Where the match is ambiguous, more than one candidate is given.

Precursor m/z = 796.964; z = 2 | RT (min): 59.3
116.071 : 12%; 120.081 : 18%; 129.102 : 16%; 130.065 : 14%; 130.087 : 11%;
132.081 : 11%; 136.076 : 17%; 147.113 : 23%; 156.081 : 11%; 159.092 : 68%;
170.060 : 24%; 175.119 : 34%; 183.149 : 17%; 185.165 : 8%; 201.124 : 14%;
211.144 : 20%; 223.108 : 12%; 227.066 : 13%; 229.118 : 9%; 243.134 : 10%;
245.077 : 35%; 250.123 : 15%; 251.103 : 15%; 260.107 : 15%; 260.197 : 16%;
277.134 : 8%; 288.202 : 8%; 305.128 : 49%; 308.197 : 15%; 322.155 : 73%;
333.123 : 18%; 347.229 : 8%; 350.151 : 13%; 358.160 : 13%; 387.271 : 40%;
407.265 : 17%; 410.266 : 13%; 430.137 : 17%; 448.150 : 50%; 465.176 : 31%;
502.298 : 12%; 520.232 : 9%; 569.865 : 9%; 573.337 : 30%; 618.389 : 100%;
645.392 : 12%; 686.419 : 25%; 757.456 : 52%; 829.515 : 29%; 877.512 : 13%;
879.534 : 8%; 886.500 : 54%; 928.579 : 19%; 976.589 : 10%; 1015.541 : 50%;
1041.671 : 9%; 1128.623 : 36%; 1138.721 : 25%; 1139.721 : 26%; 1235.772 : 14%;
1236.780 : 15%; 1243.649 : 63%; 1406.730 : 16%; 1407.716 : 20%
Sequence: EDLPPLVALTANVLK
Match probability: 99%
Modifications: none
Chemical formula: C73H125N17O22
Monoisotopic mass: 1591.9185 Da
Share of listed intensity explained: 28%
Cleavages seen: 9 of 14
Interpreted peaks: 147.113 y1 | 260.197 y2 | 645.392 y6 | 829.515 y8 | 928.579 y9 | 1041.671 y10 | 1138.721 y11 | 569.865 y11 2+ | 1235.772 y12 | 618.389 y12 2+ | 245.077 b2 | 358.160 b3 | 129.102 y1-H2O | 130.087 y1-NH3 | 227.066 b2-H2O | 308.197 internal LPP | 407.265 internal PPLV | 1139.721 y11 isotope | 1236.780 y12 isotope
Probable second peptide in the scan: WYDLEEALADVIR [z=2] - 175.119 y1 | 288.202 y2 | 350.151 b2 | 387.271 y3 | 465.176 b3 | 502.298 y4 | 573.337 y5 | 686.419 y6 | 757.456 y7 | 886.500 y8 | 1015.541 y9 | 1128.623 y10 | 1243.649 y11

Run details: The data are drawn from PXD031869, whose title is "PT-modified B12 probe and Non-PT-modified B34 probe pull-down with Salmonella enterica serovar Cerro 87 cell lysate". Sample species: Salmonella enterica subsp. enterica serovar Cerro. Recorded for this sample: strain: Cerro 87; material: cell lysate pull-down; medium: LB; treatment: PT-modified DNA probe B12 pull-down. Protease used: trypsin. Acquisition was done on Q Exactive.